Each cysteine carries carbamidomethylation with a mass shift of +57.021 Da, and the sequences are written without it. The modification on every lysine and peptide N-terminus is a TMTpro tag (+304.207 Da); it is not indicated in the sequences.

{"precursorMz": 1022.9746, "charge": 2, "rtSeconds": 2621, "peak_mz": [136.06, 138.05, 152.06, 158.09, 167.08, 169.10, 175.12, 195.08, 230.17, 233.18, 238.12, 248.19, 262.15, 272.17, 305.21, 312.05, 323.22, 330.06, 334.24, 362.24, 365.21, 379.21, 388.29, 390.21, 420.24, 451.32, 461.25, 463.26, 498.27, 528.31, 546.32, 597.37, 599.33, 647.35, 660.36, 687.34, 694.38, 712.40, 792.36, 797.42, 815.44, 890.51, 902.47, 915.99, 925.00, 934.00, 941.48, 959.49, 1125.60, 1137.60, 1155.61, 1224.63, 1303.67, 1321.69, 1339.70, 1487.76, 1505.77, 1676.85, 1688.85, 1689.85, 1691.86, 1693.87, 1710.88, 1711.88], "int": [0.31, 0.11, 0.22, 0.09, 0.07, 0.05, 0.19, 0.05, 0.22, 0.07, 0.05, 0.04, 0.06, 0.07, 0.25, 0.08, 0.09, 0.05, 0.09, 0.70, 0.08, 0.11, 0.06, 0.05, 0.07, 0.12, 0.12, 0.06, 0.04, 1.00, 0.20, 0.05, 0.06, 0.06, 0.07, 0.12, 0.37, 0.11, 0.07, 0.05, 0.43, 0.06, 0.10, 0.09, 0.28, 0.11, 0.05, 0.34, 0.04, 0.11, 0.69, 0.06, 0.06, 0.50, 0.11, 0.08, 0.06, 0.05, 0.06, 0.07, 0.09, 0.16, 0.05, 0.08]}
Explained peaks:
b3-H3PO4: 528.31
b1: 362.24
y12: 1155.61
y14-H3PO4: 1321.69
y8: 815.44
y10: 959.49
tag ion: 305.21
y1: 175.12
y4: 461.25
y12-H2O: 1137.60
y9: 902.47
y1-NH3: 158.09
a1: 334.24
b5-H3PO4: 792.36
y6: 647.35
y2: 262.15
y13-H3PO4: 1224.63
internal PA: 169.10
y3: 390.21
y10-H2O: 941.48
y8-H2O: 797.42
Peptide candidates:
1) GPS[+79.9663]PS[+79.9663]PVGSPASVAQSR: very strong
Calculated monoisotopic mass: 2043.9352 Da
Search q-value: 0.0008
From protein: AT-rich interactive domain-containing protein 1A (Arid1a, A2BH40)
Protein positions: 695-711
Order not shown by the fragments: P2-S5, P6-V7, P10-A11, S12-V13

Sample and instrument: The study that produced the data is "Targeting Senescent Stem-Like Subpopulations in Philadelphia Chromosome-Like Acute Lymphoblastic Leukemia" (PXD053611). Sample source (organism): Mus musculus. Sample details: run type: fraction series; material: leukemia cells from xenograft; health: CRLF2-rearranged Ph-like B-cell acute lymphoblastic leukemia; treatment: ruxolitinib in vivo; extract: TiO2 phosphopeptide enrichment; mixed channels: ruxolitinib 0, 3, 7, 28, 56 days in two xenograft models; fraction: 14. Enzyme used for proteolysis: trypsin. Run on Q Exactive HF, fragmented with HCD.